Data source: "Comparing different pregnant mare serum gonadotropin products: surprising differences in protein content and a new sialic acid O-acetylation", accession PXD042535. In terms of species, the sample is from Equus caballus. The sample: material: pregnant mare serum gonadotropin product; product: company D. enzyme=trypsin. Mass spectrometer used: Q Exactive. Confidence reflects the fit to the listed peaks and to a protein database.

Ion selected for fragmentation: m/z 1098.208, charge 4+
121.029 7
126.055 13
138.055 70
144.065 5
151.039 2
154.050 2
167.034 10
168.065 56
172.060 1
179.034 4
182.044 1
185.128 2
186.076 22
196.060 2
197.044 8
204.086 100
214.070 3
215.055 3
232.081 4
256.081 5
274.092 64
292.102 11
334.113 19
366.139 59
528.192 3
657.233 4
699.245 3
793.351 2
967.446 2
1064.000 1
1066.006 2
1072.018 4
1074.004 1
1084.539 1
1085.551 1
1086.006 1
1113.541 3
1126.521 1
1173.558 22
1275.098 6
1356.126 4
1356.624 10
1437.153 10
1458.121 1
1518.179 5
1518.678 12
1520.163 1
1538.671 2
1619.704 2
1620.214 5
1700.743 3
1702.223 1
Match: unassigned
Measured neutral mass: 4388.803 Da